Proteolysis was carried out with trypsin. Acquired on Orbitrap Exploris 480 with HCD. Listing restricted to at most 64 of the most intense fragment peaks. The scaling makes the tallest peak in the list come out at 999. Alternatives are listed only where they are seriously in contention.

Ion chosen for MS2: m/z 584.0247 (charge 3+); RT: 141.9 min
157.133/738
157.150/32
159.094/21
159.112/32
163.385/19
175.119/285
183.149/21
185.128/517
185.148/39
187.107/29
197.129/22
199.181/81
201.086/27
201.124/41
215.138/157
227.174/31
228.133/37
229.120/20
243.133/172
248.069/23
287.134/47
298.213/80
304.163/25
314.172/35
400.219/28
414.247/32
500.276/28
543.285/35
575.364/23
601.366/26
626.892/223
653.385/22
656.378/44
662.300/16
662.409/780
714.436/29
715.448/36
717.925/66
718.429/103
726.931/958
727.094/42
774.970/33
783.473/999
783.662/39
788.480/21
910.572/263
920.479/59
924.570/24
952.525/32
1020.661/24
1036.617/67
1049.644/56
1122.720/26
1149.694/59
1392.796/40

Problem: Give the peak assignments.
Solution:
y1 175.119
y2 304.163
y5 601.366
y8 910.572
y11++ 626.892
y12++ 662.409
y13++ 726.931
y14++ 783.473
b2 185.128
b3 298.213
b10 1036.617
b11 1149.694
b15++ 788.480
y2-NH3 287.134
y3-NH3 400.219
y9-NH3 1049.644
y13-H2O++ 717.925
b14-NH3++ 715.448
a2 157.133
int. SV-CO 159.112
int. SV 187.107
int. PV 197.129
int. LL-CO 199.181
int. EA 201.086
int. LE-CO 215.138
int. LL 227.174
int. LE 243.133
int. LEA 314.172
int. ASVR 414.247
y13-H2O++ isotope 718.429

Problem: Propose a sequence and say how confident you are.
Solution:
1. ALLEASVRPVLALLER [99%]

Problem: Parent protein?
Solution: Transcriptional regulator, TetR family (Rmet_4307, Q1LFA3), residues 179 to 194.

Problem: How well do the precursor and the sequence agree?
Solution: Using the theoretical m/z of 584.0244, one obtains an error of +0.6 ppm.

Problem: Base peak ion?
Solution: Peak at m/z 783.473, assigned y14++: the last 14 residues (LEASVRPVLALLER), charge 2+.

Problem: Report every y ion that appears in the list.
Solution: y1, y2, y5, y8, y11, y12, y13 and y14.